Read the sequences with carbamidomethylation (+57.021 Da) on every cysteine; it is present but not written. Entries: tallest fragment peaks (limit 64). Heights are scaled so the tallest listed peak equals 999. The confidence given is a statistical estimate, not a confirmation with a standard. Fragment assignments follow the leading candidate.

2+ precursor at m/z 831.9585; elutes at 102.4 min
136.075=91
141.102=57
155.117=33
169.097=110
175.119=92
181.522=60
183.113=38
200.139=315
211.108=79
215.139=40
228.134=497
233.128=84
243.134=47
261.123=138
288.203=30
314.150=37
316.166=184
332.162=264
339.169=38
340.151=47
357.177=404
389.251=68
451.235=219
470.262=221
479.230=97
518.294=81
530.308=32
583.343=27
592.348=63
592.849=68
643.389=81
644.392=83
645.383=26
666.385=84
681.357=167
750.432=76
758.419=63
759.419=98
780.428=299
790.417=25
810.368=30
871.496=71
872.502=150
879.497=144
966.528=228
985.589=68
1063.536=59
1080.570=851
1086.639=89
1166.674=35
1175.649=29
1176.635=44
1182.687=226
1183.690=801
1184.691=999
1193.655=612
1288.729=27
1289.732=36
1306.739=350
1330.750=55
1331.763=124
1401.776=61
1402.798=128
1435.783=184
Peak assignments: 175.12 (y1 +R), 288.20 (y2 +L), 389.25 (y3 +T), 518.29 (y4 +E), 681.36 (y5 +Y), 780.43 (y6 +V), 879.50 (y7 +V), 966.53 (y8 +S), 1080.57 (y9 +N), 1193.66 (y10 +I), 1306.74 (y11 +L), 1435.78 (y12 +E), 228.13 (b2 +NL), 357.18 (b3 +E), 470.26 (b4 +L), 583.34 (b5 +I), 1063.54 (y9-NH3), 1175.65 (y10-H2O), 1176.64 (y10-NH3), 1288.73 (y11-H2O), 211.11 (b2-NH3), 339.17 (b3-H2O), 340.15 (b3-NH3), 200.14 (a2), 215.14 (internal-TL), 243.13 (internal-LE), 136.08 (Y immonium), 1289.73 (y11-H2O 13C)
Assignment: NLELINSVVYETLR, 0.99
Theoretical neutral mass: 1661.8988 Da; Mass error: +2.2 ppm; Bond coverage: 12 of 13; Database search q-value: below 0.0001; Observed mass: 1661.902 Da
Likely co-fragmented peptide: YPAFPTILDINQIR [z=2] - 261.12 (b2), 332.16 (b3), 479.23 (b4), 530.31 (y4), 643.39 (y5), 758.42 (y6), 790.42 (b7), 871.50 (y7), 1182.69 (y10)

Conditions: This sample is of Lathyrus oleraceus origin. Proteolysis: trypsin. Which instrument? Orbitrap Eclipse.